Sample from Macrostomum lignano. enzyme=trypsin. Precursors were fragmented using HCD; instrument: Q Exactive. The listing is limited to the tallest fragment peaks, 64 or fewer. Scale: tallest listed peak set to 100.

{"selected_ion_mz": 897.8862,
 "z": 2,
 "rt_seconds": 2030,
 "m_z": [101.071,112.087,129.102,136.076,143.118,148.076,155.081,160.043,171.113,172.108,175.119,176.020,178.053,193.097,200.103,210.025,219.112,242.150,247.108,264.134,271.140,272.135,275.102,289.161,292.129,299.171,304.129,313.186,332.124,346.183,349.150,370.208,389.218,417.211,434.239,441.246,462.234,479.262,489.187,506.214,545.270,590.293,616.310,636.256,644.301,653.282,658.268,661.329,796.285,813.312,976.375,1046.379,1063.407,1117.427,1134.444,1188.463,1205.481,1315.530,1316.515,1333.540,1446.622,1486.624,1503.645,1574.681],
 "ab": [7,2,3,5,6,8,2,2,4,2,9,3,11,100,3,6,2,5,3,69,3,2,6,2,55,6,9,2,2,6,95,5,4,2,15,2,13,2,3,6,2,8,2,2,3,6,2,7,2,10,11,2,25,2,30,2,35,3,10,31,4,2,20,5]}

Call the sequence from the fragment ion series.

In neutral form, the 2+ precursor at m/z 897.8862 has a mass of 1793.758 Da.

From a start of water plus a proton (19.018), the y ions read from the C-terminal end:
y1 175.119: +156.101 = R
y2 289.161: +114.042 = N
y3 346.183: +57.022 = G
y4 506.214: +160.031 = C(+57.02)
y5 653.282: +147.068 = F
y6 813.312: +160.030 = C(+57.02)
y7 976.375: +163.063 = Y
y8 1063.407: +87.032 = S
y9 1134.444: +71.037 = A
y10 1205.481: +71.037 = A
y11 1333.540: +128.059 = Q
y12 1446.622: +113.082 = L/I
y13 1503.645: +57.023 = G
y14 1574.681: +71.036 = A
From the final y ion to the whole peptide (MH+): 220.08 = Y with the terminal +57.02

The b series is read from the N-terminus and starts from a proton (1.007):
b2 292.129: +291.122 = a gap that could be Q + Y
b3 349.150: +57.021 = G
b4 462.234: +113.084 = L/I
b5 590.293: +128.059 = Q
b6 661.329: +71.036 = A

[+57.0215]-YAGIQAASYC[+57.0215]FC[+57.0215]GNR, calculated mass 1793.761 Da, is the peptide that was matched. The ladders do not distinguish L from I.

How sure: strong, 85%
Peaks accounted for: y1 = 175.119, y2 = 289.161, y3 = 346.183, y4 = 506.214, y5 = 653.282, y6 = 813.312, y7 = 976.375, y8 = 1063.407, y9 = 1134.444, y10 = 1205.481, y11 = 1333.540, y12 = 1446.622, y13 = 1503.645, y14 = 1574.681, b2 = 292.129, b3 = 349.150, b4 = 462.234, b5 = 590.293, b6 = 661.329, y2-NH3 = 272.135, y4-NH3 = 489.187, y5-NH3 = 636.256, y6-NH3 = 796.285, y8-NH3 = 1046.379, y9-NH3 = 1117.427, y10-NH3 = 1188.463, y11-H2O = 1315.530, y11-NH3 = 1316.515, y11-H2O²⁺ = 658.268, y13-NH3 = 1486.624, b6-NH3 = 644.301, a1 = 193.097, a2 = 264.134, a4 = 434.239, int GI-CO = 143.118, int GI = 171.113, int QA-CO = 172.108, int QA = 200.103, int IQ = 242.150, int QAA = 271.140, int GIQ = 299.171, int IQA = 313.186, int AGIQ = 370.208, immonium Q = 101.071, immonium R-NH3 = 112.087, immonium Y = 136.076